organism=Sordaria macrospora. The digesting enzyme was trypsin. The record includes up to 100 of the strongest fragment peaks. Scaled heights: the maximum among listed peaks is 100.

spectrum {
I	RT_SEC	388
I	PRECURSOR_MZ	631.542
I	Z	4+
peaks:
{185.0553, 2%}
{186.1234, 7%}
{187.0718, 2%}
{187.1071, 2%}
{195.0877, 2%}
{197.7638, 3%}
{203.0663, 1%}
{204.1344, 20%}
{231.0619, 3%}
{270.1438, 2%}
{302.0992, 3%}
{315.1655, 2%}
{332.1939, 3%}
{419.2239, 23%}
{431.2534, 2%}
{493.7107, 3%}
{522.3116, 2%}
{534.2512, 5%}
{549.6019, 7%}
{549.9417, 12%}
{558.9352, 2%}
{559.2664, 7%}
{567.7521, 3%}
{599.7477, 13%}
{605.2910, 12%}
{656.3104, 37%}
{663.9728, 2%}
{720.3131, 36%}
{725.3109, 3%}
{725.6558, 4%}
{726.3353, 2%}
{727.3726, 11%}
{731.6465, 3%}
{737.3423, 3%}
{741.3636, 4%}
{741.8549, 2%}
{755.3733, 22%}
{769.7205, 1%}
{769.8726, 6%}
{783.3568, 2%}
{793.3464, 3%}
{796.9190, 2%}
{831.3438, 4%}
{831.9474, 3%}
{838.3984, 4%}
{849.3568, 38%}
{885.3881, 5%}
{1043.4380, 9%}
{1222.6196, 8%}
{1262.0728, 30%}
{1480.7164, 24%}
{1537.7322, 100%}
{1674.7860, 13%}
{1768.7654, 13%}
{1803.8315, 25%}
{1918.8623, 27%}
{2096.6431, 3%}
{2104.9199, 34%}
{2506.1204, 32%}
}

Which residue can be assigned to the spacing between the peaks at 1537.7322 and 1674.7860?
The residue matching the gap of 137.0538 is histidine (H), residue mass 137.0589.

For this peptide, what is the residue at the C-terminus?
K (lysine).

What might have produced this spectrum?
AGRGEGAGVPVRDEEGHEDADSQGK - 99%

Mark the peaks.
y2 at 204.1344, y3 at 332.1939, y4 at 419.2239, y5 at 534.2512, y6 at 605.2910, y7 at 720.3131, y8 at 849.3568, y9++ at 493.7107, y10 at 1043.4380, y16 at 1768.7654, b8 at 656.3104, b9 at 755.3733, b13 at 1222.6196, b15 at 1480.7164, b16 at 1537.7322, b17 at 1674.7860, b17+++ at 558.9352, b18 at 1803.8315, b19 at 1918.8623, b20+++ at 663.9728, b21 at 2104.9199, y2-H2O at 186.1234, y2-NH3 at 187.1071, y3-NH3 at 315.1655, y8-H2O at 831.3438, precursor++ at 1262.0728, DS-H2O internal at 185.0553, GE internal at 187.0718, GH internal at 195.0877, DS internal at 203.0663, DAD internal at 302.0992, PVRDEE internal at 726.3353